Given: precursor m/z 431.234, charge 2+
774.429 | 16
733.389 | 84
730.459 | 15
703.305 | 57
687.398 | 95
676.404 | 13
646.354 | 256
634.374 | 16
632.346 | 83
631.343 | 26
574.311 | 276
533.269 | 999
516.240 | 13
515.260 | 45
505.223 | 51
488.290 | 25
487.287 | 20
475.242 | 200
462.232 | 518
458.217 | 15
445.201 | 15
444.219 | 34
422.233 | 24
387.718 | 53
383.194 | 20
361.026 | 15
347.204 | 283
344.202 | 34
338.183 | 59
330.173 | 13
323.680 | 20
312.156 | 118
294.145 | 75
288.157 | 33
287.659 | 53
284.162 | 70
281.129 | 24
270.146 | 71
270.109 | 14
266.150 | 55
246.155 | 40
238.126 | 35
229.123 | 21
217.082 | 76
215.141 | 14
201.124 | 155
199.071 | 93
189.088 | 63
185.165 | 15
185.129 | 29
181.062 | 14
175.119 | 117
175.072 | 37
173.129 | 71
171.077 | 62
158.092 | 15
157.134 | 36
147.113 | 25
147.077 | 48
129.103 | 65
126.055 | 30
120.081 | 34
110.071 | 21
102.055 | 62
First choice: SSIVHYR
Probability: 99%
Modifications: none; Elemental formula: C38H60N12O11; Calculated mass: 860.4505 Da; Explained intensity: 23%; Bonds covered: 6 of 6; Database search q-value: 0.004; Source protein: Large ribosomal subunit protein eL34 (rpl34e, Q6LZK0); Protein positions: 22-28; Protein's organism: Methanococcus maripaludis; Observed mass: 860.453 Da; Termini: one end was not made by the enzyme; Order not fixed by the main ion series: none
Peaks accounted for: 574.311: y4, 475.242: y3, 175.119: y1, 687.398: y5, 270.146: b3-H2O, 338.183: y2, 387.718: y6++, 287.659: y4++, 147.077: a2, 175.072: b2, 344.202: y5++, 288.157: b3, 422.233: precursor-H2O++, 110.071: H immonium, 774.429: y6, 158.092: y1-NH3, 458.217: y3-NH3

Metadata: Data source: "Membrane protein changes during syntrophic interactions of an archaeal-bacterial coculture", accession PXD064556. Species listed for the study: Nitratidesulfovibrio vulgaris str. Hildenborough and Methanococcus maripaludis S2. Experimental condition: treatment: monoculture; material: whole cells; medium: CCMA medium, anaerobic, 37 °C; time: stationary phase. enzyme=trypsin. MS instrument: Orbitrap Exploris 480 | fragmentation: HCD.